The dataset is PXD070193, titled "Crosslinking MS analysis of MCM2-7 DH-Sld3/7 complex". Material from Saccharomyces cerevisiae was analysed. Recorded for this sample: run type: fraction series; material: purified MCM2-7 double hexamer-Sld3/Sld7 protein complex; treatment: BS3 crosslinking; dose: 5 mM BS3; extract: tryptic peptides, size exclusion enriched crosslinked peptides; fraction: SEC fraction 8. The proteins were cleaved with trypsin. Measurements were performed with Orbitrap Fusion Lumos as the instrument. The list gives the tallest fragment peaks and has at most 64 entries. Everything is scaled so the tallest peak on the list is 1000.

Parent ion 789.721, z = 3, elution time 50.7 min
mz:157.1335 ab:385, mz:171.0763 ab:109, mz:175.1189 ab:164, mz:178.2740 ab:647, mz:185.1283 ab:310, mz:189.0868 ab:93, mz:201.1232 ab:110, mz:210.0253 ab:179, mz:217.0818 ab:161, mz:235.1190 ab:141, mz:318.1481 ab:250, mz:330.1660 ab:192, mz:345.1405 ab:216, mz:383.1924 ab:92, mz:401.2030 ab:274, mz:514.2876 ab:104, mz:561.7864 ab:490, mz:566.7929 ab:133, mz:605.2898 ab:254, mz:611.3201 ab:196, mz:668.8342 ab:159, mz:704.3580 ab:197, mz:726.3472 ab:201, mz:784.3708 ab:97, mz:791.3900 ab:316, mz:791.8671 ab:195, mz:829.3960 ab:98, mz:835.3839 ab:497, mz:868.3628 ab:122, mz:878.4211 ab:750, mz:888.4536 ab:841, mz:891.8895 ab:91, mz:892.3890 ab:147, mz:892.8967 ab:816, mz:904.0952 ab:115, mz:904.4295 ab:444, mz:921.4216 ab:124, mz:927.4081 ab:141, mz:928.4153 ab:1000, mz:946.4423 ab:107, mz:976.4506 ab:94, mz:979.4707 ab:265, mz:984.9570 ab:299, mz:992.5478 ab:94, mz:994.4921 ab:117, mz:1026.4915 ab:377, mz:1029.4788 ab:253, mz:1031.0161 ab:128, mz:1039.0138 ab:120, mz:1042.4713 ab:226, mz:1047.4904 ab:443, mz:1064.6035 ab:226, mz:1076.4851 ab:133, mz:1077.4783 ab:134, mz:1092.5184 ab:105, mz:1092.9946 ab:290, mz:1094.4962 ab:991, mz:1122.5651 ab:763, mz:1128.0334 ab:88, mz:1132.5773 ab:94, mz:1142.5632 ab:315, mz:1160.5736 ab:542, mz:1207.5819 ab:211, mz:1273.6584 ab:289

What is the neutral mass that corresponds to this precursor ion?
A neutral mass of 2366.141 Da follows from (m/z − 1.00728) × 3.

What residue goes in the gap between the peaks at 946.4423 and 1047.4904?
The spacing comes out at 101.0481. That corresponds to threonine (T), residue mass 101.0477.

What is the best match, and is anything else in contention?
ALFQYHADTLLN[Deamidated]TSSVNDQTK
Match confidence: confident, 99%

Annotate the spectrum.
157.1335 → a2
185.1283 → b2
330.1660 → DTL internal
345.1405 → DQT internal
401.2030 → ADTL internal
605.2898 → y5
704.3580 → y6
791.3900 → y7
878.4211 → y8
946.4423 → b8
979.4707 → y9
1029.4788 → b9-H2O
1047.4904 → b9
1076.4851 → y10-H2O
1077.4783 → y10-NH3
1094.4962 → y10
1132.5773 → a10
1142.5632 → b10-H2O
1160.5736 → b10
1207.5819 → y11
1273.6584 → b11